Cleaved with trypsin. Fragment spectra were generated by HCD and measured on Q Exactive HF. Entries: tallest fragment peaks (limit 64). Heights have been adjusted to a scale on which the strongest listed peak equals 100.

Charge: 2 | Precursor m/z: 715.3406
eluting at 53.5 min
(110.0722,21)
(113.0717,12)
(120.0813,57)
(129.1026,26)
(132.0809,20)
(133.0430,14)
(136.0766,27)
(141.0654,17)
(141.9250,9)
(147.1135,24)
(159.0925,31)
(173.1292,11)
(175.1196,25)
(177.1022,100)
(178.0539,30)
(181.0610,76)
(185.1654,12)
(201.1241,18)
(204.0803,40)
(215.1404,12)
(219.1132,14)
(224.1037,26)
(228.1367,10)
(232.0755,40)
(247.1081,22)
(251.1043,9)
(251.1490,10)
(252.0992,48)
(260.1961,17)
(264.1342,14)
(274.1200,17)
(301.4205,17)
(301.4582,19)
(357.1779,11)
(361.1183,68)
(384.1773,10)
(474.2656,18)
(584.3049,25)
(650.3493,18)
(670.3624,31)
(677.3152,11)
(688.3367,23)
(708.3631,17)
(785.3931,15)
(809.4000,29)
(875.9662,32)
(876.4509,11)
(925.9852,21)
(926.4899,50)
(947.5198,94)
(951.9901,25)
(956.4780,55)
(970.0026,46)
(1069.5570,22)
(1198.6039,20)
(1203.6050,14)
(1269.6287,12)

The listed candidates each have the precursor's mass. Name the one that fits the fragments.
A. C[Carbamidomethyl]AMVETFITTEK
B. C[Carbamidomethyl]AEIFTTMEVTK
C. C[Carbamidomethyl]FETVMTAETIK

B; C[Carbamidomethyl]AEIFTTMEVTK.

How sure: confident, 99%
Fragment matches:
120.0813	immonium F
129.1026	y1-H2O
133.0430	a1
147.1135	y1
204.0803	a2
232.0755	b2
361.1183	b3
708.3631	y6
809.4000	y7
956.4780	y8
1069.5570	y9
1198.6039	y10
1269.6287	y11